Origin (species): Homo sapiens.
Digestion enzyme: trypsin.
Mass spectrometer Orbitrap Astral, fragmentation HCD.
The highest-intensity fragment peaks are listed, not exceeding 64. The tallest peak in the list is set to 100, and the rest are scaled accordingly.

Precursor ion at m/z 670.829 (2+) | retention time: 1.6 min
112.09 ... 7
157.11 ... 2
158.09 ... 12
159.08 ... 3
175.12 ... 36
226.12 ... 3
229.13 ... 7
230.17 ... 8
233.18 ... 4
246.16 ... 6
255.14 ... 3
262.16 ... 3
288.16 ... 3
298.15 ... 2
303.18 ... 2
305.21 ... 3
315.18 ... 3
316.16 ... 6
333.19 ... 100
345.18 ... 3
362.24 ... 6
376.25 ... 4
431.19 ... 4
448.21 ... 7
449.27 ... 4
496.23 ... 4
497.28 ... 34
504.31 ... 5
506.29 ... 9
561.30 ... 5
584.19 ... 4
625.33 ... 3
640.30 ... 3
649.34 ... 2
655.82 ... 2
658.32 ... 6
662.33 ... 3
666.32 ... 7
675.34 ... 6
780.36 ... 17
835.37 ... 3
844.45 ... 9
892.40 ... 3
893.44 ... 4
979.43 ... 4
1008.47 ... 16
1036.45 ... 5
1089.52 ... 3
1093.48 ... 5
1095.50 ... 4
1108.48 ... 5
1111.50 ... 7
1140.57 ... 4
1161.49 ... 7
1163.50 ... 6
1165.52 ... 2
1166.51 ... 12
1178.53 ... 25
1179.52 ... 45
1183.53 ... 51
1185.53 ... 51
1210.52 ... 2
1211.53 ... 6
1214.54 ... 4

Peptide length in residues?
Length: 10 residues.

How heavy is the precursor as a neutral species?
1339.643 Da, obtained as 2 × (m/z − 1.00728).

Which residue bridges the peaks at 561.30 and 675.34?
A gap of 114.04 fits asparagine (N), residue mass 114.04.

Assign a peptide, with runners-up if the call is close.
(tmtpro)-GSGC(cam)NLDSAR, 99%

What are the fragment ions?
y3 (333.19), y1 (175.12), b5 (780.36), b7 (1008.47), y1-NH3 (158.09), b3 (506.29), y2-NH3 (229.13), R-NH3 immonium (112.09), b4 (666.32), y4 (448.21), y6 (675.34), y2 (246.16), y3-NH3 (316.16), b1 (362.24), y6-NH3 (658.32), y5 (561.30), b6 (893.44), y4-NH3 (431.19), y9 (979.43), b8 (1095.50), b2 (449.27), y3-H2O (315.18), y7 (835.37), internal SA (159.08), y8 (892.40), intact tag (305.21), y1-H2O (157.11)

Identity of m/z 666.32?
Ion: b4. m/z: 666.32. Corresponds to the first 4 residues (GSGC), charge 1+.

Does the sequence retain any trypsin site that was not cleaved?
Missed cleavages: none.